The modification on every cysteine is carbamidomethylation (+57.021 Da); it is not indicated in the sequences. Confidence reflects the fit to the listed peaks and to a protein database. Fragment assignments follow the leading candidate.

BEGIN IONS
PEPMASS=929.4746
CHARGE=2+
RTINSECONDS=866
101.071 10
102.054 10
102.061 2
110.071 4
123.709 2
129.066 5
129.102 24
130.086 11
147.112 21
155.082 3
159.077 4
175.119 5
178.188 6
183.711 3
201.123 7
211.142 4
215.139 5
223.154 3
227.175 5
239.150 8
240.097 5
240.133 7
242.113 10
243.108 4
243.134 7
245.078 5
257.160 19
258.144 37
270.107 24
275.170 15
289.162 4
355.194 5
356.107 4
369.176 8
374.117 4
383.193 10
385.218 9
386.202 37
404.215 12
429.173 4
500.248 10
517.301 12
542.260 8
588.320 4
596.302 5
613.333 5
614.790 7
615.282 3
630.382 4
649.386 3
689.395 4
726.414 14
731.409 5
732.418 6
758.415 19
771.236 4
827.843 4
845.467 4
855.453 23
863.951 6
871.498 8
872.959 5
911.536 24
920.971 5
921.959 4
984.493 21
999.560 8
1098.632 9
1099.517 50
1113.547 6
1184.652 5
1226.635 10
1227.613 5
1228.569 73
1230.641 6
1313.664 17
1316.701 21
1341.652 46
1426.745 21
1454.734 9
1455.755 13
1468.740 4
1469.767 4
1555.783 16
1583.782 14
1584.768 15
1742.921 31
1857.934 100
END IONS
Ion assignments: 147.112: y1 +K, 275.170: y2 +Q, 404.215: y3 +E, 517.301: y4 +L, 630.382: y5 +L, 1742.921: y14, 385.218: b3 +DIR, 500.248: b4 +D, 613.333: b5 +L, 726.414: b6 +L, 855.453: b7 +E, 984.493: b8 +E, 1099.517: b9 +D, 1228.569: b10 +E, 614.790: b10²⁺, 1341.652: b11 +L, 1454.734: b12 +L, 1583.782: b13 +E, 129.102: y1-H2O, 130.086: y1-NH3, 257.160: y2-H2O, 258.144: y2-NH3, 386.202: y3-H2O, 1227.613: y10-H2O, 596.302: b5-NH3, 201.123: a2, 1313.664: a11, 1426.745: a12, 1555.783: a13, 920.971: precursor-NH3²⁺, 1857.934: precursor, 215.139: internal LE-CO, 227.175: internal LL, 243.134: internal LE, 245.078: internal ED, 356.107: internal EED-H2O, 374.117: internal EED, 101.071: imm Q, 102.054: imm E
Putative peptide: DIRDLLEEDELLEQK
Conf.: secure
Formula: C79H132N20O31; Precursor error: -1.1 ppm; Bonds covered: 13 of 14; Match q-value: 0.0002; Precursor neutral mass: 1856.935 Da; Residues whose order the peaks leave open: I2-R3

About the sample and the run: Sample conditions: material: cells. Protein cleavage by trypsin. Instrument: Orbitrap Fusion Lumos.